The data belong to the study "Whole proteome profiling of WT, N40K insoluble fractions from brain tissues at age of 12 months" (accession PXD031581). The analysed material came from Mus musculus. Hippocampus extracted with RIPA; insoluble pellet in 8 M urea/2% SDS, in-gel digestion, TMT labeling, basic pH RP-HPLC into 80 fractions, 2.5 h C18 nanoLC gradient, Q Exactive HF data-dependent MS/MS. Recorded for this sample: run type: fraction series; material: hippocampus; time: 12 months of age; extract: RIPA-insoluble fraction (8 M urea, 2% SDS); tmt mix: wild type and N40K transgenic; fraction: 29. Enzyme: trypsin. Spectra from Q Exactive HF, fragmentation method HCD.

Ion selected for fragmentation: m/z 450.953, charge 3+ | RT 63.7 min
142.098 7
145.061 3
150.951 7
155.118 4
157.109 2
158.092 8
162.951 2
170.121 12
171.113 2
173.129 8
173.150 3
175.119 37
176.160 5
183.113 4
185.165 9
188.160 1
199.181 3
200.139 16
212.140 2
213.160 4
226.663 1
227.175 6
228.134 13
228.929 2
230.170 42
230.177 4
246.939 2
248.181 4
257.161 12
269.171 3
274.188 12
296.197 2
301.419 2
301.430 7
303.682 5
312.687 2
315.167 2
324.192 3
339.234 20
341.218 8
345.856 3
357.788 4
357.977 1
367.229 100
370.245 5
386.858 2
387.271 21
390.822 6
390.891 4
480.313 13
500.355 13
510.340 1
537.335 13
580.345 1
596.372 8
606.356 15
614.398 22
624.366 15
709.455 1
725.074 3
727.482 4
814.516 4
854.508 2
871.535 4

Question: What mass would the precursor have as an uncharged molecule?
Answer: Computed: 1349.837 Da. Method: (m/z − 1.00728) × 3.

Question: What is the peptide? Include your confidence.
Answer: [TMT6plex]-HIGSLNLLVR
Conf.: 0.99

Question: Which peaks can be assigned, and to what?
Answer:
y1: 175.119
y2: 274.188
y3: 387.271
y4: 500.355
y5: 614.398
y6: 727.482
y7: 814.516
y8: 871.535
b1: 367.229
b2: 480.313
b3: 537.335
b3^2: 269.171
b4: 624.366
b4^2: 312.687
y1-H2O: 157.109
y1-NH3: 158.092
y2-NH3: 257.161
y3-NH3: 370.245
y8-NH3: 854.508
b4-H2O: 606.356
b4-H2O^2: 303.682
a1: 339.234
a4: 596.372
internal-GS: 145.061
internal-IG: 171.113
internal-LV-CO: 185.165
internal-LL-CO: 199.181
internal-LN-CO: 200.139
internal-LV: 213.160
internal-LL: 227.175
internal-LN: 228.134
internal-SLN: 315.167
internal-LNL: 341.218
tag ion: 230.170

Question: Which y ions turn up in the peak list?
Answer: y1, y2, y3, y4, y5, y6, y7 and y8.